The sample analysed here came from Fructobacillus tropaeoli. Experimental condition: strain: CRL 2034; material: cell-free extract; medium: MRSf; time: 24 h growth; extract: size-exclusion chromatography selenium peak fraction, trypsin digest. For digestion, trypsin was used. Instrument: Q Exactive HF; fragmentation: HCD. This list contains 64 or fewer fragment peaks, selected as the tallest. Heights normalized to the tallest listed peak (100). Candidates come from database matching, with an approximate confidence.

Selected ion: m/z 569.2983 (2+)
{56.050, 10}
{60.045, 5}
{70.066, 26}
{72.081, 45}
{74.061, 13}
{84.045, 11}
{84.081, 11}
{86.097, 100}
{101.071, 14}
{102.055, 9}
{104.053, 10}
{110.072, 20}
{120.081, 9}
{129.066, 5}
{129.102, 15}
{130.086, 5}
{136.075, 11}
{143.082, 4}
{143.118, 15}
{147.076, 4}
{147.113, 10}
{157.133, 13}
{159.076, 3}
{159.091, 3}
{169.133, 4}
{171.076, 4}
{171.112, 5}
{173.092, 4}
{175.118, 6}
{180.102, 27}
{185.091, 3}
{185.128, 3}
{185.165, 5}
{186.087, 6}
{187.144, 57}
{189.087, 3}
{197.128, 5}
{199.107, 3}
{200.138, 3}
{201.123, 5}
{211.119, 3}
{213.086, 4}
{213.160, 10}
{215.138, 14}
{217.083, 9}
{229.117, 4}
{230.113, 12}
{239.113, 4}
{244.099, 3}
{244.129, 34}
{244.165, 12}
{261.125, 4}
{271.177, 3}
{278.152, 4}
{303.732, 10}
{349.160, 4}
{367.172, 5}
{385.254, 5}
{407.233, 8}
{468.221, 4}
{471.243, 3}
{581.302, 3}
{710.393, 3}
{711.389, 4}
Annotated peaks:
mz,ion
147.11,y_1
244.17,y_2
407.23,y_3
261.13,b_2
129.10,y_1-H2O
130.09,y_1-NH3
197.13,b_2-CH4SO
471.24,int(EVIE)
70.07,Imm-P
72.08,Imm-V
84.05,Imm-E-H2O
84.08,Imm-K-NH3
86.10,Imm-L/I
102.06,Imm-E
104.05,Imm-M
136.08,Imm-Y
Candidates, best first:
  LM[Oxidation]EVIEYPK - 90%
Modified residues: oxidation on M2; Molecular formula: C52H84N10O16S; Precursor error: +2.9 ppm; Matched intensity: 42%; Backbone bonds with an ion: 4 of 8; Organism: Fructobacillus tropaeoli; Measured neutral mass: 1136.582 Da; Order not fixed by the main ion series: L1-M2, E3-E6